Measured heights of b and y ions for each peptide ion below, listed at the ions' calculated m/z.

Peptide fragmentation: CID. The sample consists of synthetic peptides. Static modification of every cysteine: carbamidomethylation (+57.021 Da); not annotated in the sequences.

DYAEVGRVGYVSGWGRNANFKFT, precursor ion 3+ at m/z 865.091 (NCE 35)
267.134 2 y2
279.098 2 b2
350.135 2 b3
364.192 1 y6²⁺
395.229 2 y3
396.188 1 b7²⁺
421.214 1 y7²⁺
445.722 1 b8²⁺
474.233 1 b9²⁺
479.177 5 b4
499.264 3 y8²⁺
542.297 4 y4
555.764 2 b10²⁺
578.246 3 b5
605.299 1 b11²⁺
635.267 1 b6
649.325 4 y11²⁺
656.340 3 y5
692.841 3 y12²⁺
727.377 5 y6
742.376 5 y13²⁺
770.365 15 b14²⁺
791.368 11 b7
798.876 8 b15²⁺
823.907 1 y14²⁺
841.420 8 y7
852.418 17 y15²⁺
876.926 4 b16²⁺
890.437 3 b8
933.948 10 b17²⁺
947.458 7 b9
969.466 11 b18²⁺
997.521 4 y8
1008.514 12 y18²⁺
1026.488 43 b19²⁺
1054.543 5 y9
1058.048 12 y19²⁺
1100.022 45 b20²⁺
1110.521 12 b10
1122.569 7 y20²⁺
1158.088 22 y21²⁺
1164.069 100 b21²⁺
1209.590 5 b11
1237.604 2 b22²⁺
1239.619 1 y22²⁺
1240.622 3 y10
1296.622 4 b12
1297.644 3 y11
1353.643 2 b13
1384.676 2 y12
1483.744 1 y13
1539.723 1 b14
1596.744 1 b15
1646.807 1 y14
1752.845 1 b16

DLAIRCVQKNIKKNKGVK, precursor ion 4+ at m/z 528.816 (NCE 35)
216.152 1 y4²⁺
225.150 1 y6³⁺
229.118 15 b2
246.181 1 y2
267.848 1 y7³⁺
273.174 1 y5²⁺
300.155 4 b3
303.203 2 y3
337.221 4 y6²⁺
343.557 1 y9³⁺
362.203 2 b9³⁺
365.189 1 b6²⁺
386.256 3 y10³⁺
400.217 2 b10³⁺
401.269 2 y7²⁺
413.239 1 b4
414.723 2 b7²⁺
428.942 2 y11³⁺
431.298 1 y4
457.811 3 y8²⁺
461.965 2 y12³⁺
478.753 5 b8²⁺
480.610 2 b12³⁺
514.832 14 y9²⁺
515.308 12 y13³⁺
523.308 71 b13³⁺
545.341 3 y5
561.323 8 b14³⁺
567.342 9 y14³⁺
569.341 1 b5
578.880 5 y10²⁺
604.021 4 b15³⁺
605.037 33 y15³⁺
623.028 100 b16³⁺
628.716 4 y16³⁺
642.909 8 y11²⁺
656.051 58 b17³⁺
656.364 58 b11²⁺
666.410 1 y17³⁺
673.436 5 y6
692.443 1 y12²⁺
720.411 41 b12²⁺
729.371 32 b6
772.459 1 y13²⁺
784.459 1 b13²⁺
801.531 1 y7
828.440 2 b7
841.480 2 b14²⁺
914.615 1 y8
956.498 1 b8
1028.657 1 y9
1156.752 1 y10
1198.636 1 b10
1311.720 1 b11

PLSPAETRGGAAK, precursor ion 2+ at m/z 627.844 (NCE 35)
211.144 6 b2
218.150 3 y2
280.169 4 y6²⁺
289.187 1 y3
298.176 24 b3
395.214 4 y8²⁺
395.229 4 b4
403.230 5 y5
455.243 3 b9²⁺
466.266 4 b5
479.259 18 y10²⁺
519.272 4 b11²⁺
522.775 100 y11²⁺
554.791 12 b12²⁺
559.331 3 y6
579.317 13 y12²⁺
595.309 59 b6
660.379 15 y7
696.356 2 b7
789.421 10 y8
852.457 3 b8
860.458 7 y9
909.479 1 b9
957.511 64 y10
966.500 1 b10
1037.537 3 b11
1044.543 29 y11
1108.575 7 b12

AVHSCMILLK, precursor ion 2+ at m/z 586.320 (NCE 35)
171.113 1 b2
260.197 3 y2
278.121 1 b5²⁺
308.172 7 b3
309.206 1 y5²⁺
373.281 3 y3
389.222 1 y6²⁺
395.204 2 b4
400.183 1 b7²⁺
432.738 1 y7²⁺
456.725 1 b8²⁺
486.365 1 y4
501.267 100 y8²⁺
513.267 1 b9²⁺
555.234 4 b5
617.405 1 y5
686.275 2 b6
777.436 7 y6
799.359 5 b7
864.468 27 y7
912.443 10 b8
1001.527 6 y8
1025.527 8 b9

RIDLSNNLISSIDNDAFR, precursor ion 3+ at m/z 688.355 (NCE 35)
249.655 1 b4²⁺
270.192 1 b2
293.171 1 b5²⁺
311.651 1 y5²⁺
322.187 9 y2
350.193 1 b6²⁺
369.164 1 y6²⁺
385.219 2 b3
393.224 6 y3
407.214 8 b7²⁺
425.706 4 y7²⁺
463.756 48 b8²⁺
469.222 3 y8²⁺
498.303 7 b4
508.251 7 y4
512.738 20 y9²⁺
520.298 61 b9²⁺
563.814 19 b10²⁺
569.280 10 y10²⁺
585.336 2 b5
607.330 6 b11²⁺
622.294 14 y5
625.822 2 y11²⁺
663.872 15 b12²⁺
699.378 2 b6
721.386 11 b13²⁺
737.321 100 y6
778.407 5 b14²⁺
783.381 1 y14²⁺
813.421 20 b7
835.921 5 b15²⁺
839.923 1 y15²⁺
850.405 22 y7
871.439 15 b16²⁺
926.505 39 b8
937.437 20 y8
944.974 13 b17²⁺
953.979 1 y17²⁺
1024.469 66 y9
1039.589 19 b9
1126.621 3 b10
1137.553 11 y10
1213.654 2 b11
1250.638 1 y11
1326.738 1 b12

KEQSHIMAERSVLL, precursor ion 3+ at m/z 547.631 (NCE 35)
237.121 1 b4²⁺
245.186 3 y2
294.197 1 y5²⁺
305.651 2 b5²⁺
362.193 3 b6²⁺
386.203 1 b3
394.237 1 y7²⁺
427.713 4 b7²⁺
431.286 2 y4
459.758 1 y8²⁺
463.232 3 b8²⁺
473.235 2 b4
516.299 5 y9²⁺
527.753 6 b9²⁺
587.388 1 y5
605.803 5 b10²⁺
610.294 6 b5
628.345 1 y11²⁺
649.320 3 b11²⁺
698.854 10 b12²⁺
716.430 2 y6
723.378 1 b6
755.396 100 b13²⁺
787.467 7 y7
854.419 1 b7
918.508 6 y8
925.456 1 b8
1031.592 1 y9
1297.632 1 b11
1383.741 1 y12

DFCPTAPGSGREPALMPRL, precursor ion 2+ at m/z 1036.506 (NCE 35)
385.256 2 y3
423.133 1 b3
516.296 1 y4
520.186 1 b4
570.321 1 y10²⁺
613.837 1 y11²⁺
621.234 1 b5
629.380 1 y5
638.275 1 b12²⁺
642.348 1 y12²⁺
690.874 3 y13²⁺
692.271 1 b6
700.417 1 y6
722.320 1 b14²⁺
726.393 2 y14²⁺
789.324 1 b7
797.470 15 y7
825.443 6 y16²⁺
844.382 1 b16²⁺
846.345 1 b8
905.459 3 y17²⁺
926.513 2 y8
970.959 8 b18²⁺
978.993 100 y18²⁺
1082.614 1 y9
1139.635 1 y10
1146.500 2 b11
1226.667 1 y11
1275.542 8 b12
1283.689 1 y12
1372.595 1 b13
1380.742 1 y13
1443.632 1 b14
1451.779 1 y14
1552.826 1 y15
1556.716 1 b15
1649.879 1 y16
1687.757 2 b16
1784.809 1 b17
1809.910 1 y17

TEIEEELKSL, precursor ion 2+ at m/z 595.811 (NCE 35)
219.134 51 y2
231.098 28 b2
344.182 9 b3
347.229 31 y3
424.224 1 y7²⁺
460.313 13 y4
473.224 10 b4
480.766 9 y8²⁺
486.748 14 b8²⁺
530.264 43 b9²⁺
545.287 1 y9²⁺
589.356 4 y5
602.267 4 b5
718.398 17 y6
731.309 15 b6
844.393 75 b7
847.441 33 y7
960.525 53 y8
972.488 100 b8
1059.520 24 b9
1089.567 1 y9

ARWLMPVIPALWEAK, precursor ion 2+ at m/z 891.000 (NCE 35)
347.193 3 y3
414.225 2 b3
464.269 1 y8²⁺
484.281 2 b8²⁺
527.309 4 b4
532.807 1 b9²⁺
533.272 12 y4
562.329 1 y10²⁺
568.326 3 b10²⁺
624.868 4 b11²⁺
627.849 1 y11²⁺
646.356 6 y5
658.349 27 b5
684.391 1 y12²⁺
717.393 6 y6
717.908 6 b12²⁺
755.402 9 b6
777.431 2 y13²⁺
782.429 7 b13²⁺
814.446 69 y7
817.947 6 b14²⁺
854.471 17 b7
855.482 6 y14²⁺
927.530 7 y8
967.555 100 b8
1026.598 1 y9
1064.607 2 b9
1123.651 31 y10
1135.645 15 b10
1248.729 34 b11
1254.692 7 y11
1367.776 1 y12
1434.808 15 b12
1553.855 6 y13
1563.850 25 b13
1634.888 9 b14

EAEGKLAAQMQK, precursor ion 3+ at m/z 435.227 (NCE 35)
138.089 1 y2²⁺
147.113 5 y1
201.087 1 b2
203.610 2 y3²⁺
258.127 3 b5²⁺
267.639 10 y4²⁺
275.171 4 y2
303.157 21 y5²⁺
330.130 2 b3
338.676 9 y6²⁺
350.187 2 b7²⁺
385.706 4 b8²⁺
387.151 1 b4
395.218 8 y7²⁺
406.212 25 y3
459.265 8 y8²⁺
487.776 100 y9²⁺
515.246 3 b5
515.255 3 b10²⁺
534.270 42 y4
552.298 12 y10²⁺
579.285 1 b11²⁺
587.816 1 y11²⁺
605.308 37 y5
628.330 1 b6
676.345 8 y6
699.367 1 b7
770.404 1 b8
789.429 1 y7

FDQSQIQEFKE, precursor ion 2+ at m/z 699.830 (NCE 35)
263.103 5 b2
276.155 42 y2
340.666 1 y5²⁺
391.161 26 b3
397.208 1 y6²⁺
423.224 40 y3
461.237 2 y7²⁺
478.193 3 b4
552.266 49 y4
568.783 14 y9²⁺
606.252 12 b5
626.296 26 y10²⁺
626.304 26 b10²⁺
680.325 49 y5
719.336 18 b6
793.409 46 y6
847.394 27 b7
921.468 18 y7
976.437 39 b8
1008.500 100 y8
1123.505 55 b9
1136.558 5 y9
1251.585 12 y10
1251.600 12 b10

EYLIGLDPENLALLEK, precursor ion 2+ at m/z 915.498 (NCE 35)
276.155 2 y2
293.113 7 b2
389.239 9 y3
406.197 16 b3
465.269 1 y8²⁺
502.324 9 y4
513.795 2 y9²⁺
519.281 12 b4
573.361 7 y5
576.303 16 b5
627.851 1 y11²⁺
656.361 1 y12²⁺
686.445 3 y6
689.387 26 b6
712.903 21 y13²⁺
769.445 19 y14²⁺
800.488 3 y7
804.414 30 b7
850.977 1 y15²⁺
929.530 1 y8
1026.583 100 y9
1030.509 1 b9
1141.610 98 y10
1144.552 2 b10
1254.694 19 y11
1257.636 3 b11
1311.715 97 y12
1328.673 5 b12
1424.800 18 y13
1441.757 7 b13
1537.884 1 y14
1554.841 5 b14
1683.884 3 b15

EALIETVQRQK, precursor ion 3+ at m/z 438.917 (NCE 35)
147.113 1 y1
201.087 1 b2
216.140 1 y3²⁺
275.171 1 y2
280.169 2 y4²⁺
314.171 1 b3
329.703 2 y5²⁺
380.227 19 y6²⁺
427.255 15 b4
431.272 2 y3
444.749 100 y7²⁺
501.291 44 y8²⁺
520.790 1 b9²⁺
556.298 1 b5
557.833 10 y9²⁺
559.331 4 y4
593.351 1 y10²⁺
658.399 1 y5
756.414 1 b7
759.447 1 y6